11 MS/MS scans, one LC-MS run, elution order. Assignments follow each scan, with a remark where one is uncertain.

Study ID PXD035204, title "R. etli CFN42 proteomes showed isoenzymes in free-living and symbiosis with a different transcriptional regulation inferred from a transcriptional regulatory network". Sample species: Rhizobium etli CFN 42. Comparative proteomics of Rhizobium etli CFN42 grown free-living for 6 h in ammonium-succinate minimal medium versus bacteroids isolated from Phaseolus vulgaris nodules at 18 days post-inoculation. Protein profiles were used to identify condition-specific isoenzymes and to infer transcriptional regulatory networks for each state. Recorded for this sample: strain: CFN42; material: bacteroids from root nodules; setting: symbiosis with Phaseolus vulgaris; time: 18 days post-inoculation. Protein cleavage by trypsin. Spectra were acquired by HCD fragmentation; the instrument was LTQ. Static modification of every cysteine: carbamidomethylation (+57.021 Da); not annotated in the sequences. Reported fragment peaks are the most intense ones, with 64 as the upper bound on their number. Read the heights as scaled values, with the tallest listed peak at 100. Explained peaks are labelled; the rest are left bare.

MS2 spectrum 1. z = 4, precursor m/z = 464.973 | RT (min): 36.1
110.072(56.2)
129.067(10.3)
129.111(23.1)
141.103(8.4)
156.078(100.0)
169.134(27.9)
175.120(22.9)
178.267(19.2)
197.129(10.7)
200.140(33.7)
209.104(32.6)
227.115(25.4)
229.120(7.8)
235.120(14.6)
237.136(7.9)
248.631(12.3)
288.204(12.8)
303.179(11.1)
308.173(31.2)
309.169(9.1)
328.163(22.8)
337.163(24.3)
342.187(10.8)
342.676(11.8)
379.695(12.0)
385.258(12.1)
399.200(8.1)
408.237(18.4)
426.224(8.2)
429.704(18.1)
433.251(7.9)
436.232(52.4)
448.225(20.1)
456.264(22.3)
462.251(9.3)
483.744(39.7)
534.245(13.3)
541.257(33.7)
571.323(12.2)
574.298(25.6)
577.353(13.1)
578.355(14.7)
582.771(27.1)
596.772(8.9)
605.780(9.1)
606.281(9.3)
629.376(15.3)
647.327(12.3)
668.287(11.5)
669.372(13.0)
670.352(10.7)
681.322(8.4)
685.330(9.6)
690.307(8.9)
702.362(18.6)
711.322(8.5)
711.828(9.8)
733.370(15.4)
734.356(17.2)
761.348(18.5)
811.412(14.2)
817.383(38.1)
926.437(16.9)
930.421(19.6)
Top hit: no confident match

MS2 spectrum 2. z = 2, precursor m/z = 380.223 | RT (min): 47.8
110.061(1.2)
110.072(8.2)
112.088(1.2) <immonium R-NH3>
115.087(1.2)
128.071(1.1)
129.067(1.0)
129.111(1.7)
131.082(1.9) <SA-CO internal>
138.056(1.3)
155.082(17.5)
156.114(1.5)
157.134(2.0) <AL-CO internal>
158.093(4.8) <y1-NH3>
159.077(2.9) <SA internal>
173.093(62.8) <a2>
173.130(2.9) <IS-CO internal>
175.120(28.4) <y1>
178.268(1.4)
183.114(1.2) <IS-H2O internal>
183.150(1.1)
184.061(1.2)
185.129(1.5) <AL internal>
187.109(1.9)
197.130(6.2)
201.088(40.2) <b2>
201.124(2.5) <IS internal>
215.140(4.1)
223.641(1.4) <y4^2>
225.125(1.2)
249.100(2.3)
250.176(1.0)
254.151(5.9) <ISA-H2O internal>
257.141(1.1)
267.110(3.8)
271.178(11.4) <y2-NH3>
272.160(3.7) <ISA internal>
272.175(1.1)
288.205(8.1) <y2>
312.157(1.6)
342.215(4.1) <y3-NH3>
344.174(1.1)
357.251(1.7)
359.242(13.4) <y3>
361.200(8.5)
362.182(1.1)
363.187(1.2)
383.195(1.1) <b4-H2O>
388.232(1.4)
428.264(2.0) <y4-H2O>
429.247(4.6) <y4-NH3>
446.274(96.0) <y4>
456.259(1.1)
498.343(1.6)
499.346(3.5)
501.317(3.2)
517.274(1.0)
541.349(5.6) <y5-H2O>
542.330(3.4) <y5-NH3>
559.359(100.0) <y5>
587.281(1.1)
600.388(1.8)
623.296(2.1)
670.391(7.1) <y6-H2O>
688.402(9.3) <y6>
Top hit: AEISALR
Match confidence: 85%
Alternative assignments: AELSALR, probability 10%
Leucine and isoleucine cannot be told apart here.
Matched intensity: 82%

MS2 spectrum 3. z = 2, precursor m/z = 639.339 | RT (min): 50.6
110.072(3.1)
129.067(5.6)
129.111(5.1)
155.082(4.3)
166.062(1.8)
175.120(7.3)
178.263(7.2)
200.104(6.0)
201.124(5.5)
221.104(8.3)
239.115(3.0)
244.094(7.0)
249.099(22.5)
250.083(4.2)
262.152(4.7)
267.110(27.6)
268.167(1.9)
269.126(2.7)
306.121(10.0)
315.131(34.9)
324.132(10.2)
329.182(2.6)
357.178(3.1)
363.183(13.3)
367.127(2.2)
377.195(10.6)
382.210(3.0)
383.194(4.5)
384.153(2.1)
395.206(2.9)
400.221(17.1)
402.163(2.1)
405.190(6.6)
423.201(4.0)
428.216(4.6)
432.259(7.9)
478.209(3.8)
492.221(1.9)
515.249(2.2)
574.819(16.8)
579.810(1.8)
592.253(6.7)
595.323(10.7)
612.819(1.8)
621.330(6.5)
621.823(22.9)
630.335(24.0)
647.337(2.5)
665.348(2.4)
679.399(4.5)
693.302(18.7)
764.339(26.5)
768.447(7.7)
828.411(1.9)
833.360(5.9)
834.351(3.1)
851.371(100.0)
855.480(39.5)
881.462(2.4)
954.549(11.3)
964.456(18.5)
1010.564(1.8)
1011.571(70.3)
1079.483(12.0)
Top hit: no confident match

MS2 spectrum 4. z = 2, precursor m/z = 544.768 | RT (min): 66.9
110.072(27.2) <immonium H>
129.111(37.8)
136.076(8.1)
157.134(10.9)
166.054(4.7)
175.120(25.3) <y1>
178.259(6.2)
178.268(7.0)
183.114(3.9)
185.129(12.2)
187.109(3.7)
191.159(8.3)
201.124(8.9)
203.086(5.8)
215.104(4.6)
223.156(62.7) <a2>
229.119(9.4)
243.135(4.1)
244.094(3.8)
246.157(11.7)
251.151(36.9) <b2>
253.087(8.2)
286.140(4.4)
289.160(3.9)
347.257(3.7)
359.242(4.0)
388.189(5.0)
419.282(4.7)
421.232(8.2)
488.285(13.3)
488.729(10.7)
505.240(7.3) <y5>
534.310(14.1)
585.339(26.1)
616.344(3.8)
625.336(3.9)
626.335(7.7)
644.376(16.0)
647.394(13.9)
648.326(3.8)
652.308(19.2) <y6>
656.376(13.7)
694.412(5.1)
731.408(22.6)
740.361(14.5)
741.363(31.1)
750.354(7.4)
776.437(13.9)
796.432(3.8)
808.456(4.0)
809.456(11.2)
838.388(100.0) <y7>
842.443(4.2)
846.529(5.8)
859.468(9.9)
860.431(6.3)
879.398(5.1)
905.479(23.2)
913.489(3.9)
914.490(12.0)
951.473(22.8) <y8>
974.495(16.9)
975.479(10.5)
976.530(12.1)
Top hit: HIWFASGDR
Match confidence: 80%
Alternative assignments: other, probability 20%

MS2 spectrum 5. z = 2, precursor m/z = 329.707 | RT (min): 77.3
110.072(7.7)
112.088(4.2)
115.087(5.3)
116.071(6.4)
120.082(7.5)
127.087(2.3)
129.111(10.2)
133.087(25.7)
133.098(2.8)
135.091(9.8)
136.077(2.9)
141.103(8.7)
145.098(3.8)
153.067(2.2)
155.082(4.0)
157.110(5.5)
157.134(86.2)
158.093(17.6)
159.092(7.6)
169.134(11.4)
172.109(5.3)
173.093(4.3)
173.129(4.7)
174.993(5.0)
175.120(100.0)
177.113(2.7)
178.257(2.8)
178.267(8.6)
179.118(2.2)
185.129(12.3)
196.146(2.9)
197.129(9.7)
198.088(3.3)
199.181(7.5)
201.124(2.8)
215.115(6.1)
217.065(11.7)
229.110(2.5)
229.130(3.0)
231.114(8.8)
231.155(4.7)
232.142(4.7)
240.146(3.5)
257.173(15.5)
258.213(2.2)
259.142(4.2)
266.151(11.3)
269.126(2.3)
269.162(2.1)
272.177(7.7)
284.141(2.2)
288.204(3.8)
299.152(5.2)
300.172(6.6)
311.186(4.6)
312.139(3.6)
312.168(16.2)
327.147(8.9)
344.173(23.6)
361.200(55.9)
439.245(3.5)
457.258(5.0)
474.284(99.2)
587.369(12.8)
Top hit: unidentified

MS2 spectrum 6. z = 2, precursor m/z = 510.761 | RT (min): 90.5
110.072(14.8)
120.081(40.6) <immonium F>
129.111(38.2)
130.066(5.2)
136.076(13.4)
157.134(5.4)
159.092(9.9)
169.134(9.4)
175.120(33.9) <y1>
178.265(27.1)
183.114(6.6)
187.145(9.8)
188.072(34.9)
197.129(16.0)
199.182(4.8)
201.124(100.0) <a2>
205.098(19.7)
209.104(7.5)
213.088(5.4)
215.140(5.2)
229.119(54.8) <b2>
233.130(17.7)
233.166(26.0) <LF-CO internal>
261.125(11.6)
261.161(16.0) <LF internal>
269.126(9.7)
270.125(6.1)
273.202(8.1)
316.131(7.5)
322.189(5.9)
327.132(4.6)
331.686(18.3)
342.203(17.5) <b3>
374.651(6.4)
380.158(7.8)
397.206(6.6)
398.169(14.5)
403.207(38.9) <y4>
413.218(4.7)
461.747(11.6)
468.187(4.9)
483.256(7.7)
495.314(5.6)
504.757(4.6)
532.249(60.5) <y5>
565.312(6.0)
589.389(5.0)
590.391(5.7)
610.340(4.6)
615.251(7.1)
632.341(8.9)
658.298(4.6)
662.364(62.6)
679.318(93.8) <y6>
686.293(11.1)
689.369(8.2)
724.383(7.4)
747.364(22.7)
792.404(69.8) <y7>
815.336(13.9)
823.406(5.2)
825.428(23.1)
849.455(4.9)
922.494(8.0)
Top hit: DILFEGGNR
Match confidence: 90%
Matched intensity: 48%

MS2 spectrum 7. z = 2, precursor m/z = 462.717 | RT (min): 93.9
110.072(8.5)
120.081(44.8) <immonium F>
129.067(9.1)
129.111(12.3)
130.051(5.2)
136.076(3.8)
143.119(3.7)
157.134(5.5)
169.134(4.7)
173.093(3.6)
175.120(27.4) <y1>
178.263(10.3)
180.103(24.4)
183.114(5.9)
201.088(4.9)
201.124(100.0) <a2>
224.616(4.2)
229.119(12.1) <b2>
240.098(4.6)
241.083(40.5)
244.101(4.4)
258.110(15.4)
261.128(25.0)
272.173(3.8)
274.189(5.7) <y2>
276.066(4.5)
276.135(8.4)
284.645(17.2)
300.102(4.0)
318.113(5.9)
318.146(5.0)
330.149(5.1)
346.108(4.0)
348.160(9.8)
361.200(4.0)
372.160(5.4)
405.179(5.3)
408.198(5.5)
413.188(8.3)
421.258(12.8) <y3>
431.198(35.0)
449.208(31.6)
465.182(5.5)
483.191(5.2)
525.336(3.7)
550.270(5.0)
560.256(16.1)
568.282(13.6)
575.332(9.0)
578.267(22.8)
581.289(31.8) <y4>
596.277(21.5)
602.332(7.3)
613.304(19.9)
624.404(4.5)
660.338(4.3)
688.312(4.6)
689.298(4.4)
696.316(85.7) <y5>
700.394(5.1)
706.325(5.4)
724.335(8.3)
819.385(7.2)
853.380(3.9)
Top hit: DLDCFVR
Match confidence: 85%
Alternative assignments: other, probability 15%
Matched intensity: 37%

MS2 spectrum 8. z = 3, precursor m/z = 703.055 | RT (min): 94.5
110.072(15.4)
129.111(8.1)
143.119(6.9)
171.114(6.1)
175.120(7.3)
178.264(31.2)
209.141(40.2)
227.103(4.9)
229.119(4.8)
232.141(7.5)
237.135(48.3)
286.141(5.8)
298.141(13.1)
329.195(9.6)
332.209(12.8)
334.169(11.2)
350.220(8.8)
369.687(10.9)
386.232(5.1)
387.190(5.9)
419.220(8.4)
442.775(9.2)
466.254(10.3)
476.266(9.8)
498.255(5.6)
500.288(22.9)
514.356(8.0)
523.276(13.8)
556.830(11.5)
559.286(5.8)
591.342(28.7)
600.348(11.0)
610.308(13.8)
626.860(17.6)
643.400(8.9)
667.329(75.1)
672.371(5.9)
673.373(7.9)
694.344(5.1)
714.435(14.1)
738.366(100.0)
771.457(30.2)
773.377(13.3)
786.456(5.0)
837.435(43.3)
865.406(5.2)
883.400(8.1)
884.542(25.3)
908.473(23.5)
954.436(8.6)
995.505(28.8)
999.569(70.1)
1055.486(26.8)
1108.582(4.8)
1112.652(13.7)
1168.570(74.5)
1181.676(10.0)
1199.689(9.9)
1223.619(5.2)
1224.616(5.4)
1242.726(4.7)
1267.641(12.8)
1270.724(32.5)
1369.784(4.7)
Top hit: unknown

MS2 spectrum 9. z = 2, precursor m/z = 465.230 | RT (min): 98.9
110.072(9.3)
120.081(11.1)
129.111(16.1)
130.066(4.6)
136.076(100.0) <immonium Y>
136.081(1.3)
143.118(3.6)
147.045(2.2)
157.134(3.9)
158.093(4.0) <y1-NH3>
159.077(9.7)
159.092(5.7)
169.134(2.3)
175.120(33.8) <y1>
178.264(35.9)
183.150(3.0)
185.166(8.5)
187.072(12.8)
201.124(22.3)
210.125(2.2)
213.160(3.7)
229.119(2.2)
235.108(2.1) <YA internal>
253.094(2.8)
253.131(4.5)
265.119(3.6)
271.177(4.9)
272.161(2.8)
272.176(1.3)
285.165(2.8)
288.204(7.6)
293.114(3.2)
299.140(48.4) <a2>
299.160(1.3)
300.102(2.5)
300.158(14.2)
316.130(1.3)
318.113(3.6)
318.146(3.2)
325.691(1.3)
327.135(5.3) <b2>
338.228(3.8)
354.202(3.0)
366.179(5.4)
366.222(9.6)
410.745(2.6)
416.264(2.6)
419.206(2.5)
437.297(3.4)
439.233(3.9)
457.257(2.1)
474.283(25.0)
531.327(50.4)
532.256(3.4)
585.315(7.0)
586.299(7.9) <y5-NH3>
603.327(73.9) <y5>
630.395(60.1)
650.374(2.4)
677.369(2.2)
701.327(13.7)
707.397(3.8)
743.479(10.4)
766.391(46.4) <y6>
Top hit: YYAPPYR
Match confidence: 30%
Alternative assignments: other, probability 70%
Looks chimeric with: LDHIWSSSDLGPHLQR (4+, m/z 465.99): 229.119 is b2, 366.179 is b3, 416.264 is y3, 650.374 is y5, 707.397 is y6

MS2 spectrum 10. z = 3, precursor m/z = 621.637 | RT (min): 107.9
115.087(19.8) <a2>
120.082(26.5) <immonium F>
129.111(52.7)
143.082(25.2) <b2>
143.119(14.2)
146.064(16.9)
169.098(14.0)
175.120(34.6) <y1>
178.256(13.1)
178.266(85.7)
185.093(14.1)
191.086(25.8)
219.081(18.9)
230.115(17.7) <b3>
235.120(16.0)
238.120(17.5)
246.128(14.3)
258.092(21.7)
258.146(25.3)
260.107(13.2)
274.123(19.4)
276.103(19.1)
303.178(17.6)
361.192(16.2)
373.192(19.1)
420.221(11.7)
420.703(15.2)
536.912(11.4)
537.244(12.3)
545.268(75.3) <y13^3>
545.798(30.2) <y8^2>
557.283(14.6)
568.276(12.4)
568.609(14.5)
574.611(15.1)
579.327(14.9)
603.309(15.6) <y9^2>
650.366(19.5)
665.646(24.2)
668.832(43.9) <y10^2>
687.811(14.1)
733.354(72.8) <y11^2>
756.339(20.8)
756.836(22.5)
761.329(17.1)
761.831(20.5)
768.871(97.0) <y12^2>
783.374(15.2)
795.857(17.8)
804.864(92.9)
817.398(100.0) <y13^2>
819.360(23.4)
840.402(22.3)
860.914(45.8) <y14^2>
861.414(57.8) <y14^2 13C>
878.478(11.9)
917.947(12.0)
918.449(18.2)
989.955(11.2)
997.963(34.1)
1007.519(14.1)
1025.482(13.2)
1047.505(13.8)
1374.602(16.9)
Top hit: AASPAEMDICRPFIER
Match confidence: 99%
Matched intensity: 39%
Looks chimeric with: MSGLVCLLPHGYEGQGPEHSSAR (4+, m/z 621.30): 219.081 is b2, 276.103 is b3, 420.221 is y4, 557.283 is y5, 783.374 is y7, 840.402 is y8, 1025.482 is y10, 1374.602 is y13

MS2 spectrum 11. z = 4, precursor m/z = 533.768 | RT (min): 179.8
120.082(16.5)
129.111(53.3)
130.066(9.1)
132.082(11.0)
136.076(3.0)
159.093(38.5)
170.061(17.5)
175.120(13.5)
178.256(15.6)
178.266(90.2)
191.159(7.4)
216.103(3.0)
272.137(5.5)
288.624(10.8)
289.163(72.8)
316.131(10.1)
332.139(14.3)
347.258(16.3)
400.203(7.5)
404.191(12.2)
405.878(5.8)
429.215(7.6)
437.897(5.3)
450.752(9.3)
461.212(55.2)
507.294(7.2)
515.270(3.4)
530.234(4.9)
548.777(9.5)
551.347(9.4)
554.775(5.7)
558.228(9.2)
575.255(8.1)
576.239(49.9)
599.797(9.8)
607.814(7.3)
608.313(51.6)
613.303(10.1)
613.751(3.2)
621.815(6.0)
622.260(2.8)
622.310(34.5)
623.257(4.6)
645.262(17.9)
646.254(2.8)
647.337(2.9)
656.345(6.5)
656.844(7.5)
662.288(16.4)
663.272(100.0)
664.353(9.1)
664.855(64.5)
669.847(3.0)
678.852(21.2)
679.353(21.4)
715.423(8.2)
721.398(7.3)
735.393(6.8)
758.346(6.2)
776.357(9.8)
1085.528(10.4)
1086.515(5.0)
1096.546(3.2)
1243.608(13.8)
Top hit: unknown